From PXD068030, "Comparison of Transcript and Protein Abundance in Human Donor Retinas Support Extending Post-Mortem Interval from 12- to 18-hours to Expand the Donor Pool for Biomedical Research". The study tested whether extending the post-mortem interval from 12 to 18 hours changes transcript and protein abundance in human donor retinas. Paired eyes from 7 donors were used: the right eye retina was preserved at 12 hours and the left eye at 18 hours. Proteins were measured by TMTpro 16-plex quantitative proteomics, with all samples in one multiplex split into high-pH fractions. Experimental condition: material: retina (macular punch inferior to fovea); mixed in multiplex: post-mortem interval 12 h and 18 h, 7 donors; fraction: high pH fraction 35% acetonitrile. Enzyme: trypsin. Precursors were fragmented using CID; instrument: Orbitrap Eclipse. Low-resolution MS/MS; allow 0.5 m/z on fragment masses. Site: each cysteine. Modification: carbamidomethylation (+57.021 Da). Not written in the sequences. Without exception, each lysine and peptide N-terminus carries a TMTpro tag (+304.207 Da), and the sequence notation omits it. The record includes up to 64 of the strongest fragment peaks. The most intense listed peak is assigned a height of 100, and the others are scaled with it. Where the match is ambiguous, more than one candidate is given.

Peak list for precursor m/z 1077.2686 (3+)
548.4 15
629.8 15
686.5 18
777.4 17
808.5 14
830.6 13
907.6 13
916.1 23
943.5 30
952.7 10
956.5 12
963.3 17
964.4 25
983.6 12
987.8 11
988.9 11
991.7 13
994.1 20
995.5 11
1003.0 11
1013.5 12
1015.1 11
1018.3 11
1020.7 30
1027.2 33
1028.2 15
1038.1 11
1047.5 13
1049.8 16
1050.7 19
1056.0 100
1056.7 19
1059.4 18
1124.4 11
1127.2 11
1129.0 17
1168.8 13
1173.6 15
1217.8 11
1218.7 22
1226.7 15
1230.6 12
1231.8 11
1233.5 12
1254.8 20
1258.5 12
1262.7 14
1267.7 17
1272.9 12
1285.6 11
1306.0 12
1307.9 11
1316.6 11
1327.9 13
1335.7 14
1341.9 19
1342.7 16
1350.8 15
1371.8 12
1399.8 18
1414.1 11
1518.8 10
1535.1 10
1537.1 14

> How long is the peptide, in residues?
Length: 23 residues.

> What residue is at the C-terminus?
The residue is lysine (K).

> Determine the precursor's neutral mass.
3228.784 Da, the result of (m/z minus 1.00728) times 3.

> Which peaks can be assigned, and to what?
y_2 = 548.4; b_5 = 830.6; b_13^2 = 916.1; b_6 = 943.5; y_6 = 1047.5; y_20^2 = 1306.0; b_21^2 = 1341.9; b_9 = 1371.8; y_10 = 1399.8; y_22^2 = 1414.1; b_10 = 1518.8

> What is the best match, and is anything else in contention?
VSEPLLWELFLQAGPVVNTHM[Oxidation]PK, 99%